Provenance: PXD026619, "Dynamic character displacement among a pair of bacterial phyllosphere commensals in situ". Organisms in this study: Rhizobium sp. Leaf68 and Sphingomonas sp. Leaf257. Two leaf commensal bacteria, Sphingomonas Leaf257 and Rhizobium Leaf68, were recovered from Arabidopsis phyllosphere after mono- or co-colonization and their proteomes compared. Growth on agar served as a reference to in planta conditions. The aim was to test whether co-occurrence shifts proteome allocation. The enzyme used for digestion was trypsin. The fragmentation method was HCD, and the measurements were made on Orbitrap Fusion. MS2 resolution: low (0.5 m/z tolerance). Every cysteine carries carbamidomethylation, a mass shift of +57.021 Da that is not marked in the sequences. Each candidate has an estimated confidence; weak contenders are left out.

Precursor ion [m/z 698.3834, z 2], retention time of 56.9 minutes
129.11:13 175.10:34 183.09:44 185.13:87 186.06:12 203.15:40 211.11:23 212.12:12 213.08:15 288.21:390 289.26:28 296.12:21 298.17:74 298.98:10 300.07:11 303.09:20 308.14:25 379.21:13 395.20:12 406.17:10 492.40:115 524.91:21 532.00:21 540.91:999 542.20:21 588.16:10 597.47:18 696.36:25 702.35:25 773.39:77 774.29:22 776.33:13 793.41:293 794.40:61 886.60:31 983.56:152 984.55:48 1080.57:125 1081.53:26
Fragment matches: 702.35 y6; 773.39 y7; 886.60 y8; 983.56 y9; 1080.57 y10; 540.91 y10^2; 203.15 b2; 185.13 b2-H2O; 298.17 b3-H2O; 395.20 b4-H2O; 288.21 y2 or a3; 492.40 y9^2 or b5-H2O; 774.29 y7+i; 984.55 y9+i; 1081.53 y10+i
Possible identities:
- TTLPPIANNADIR 99%
Modified residues: none | Mass error: +0.3 ppm | Bonds covered: 6 of 12 | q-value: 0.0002 | Measured neutral mass: 1394.752 Da | Order taken from the database: N8-R13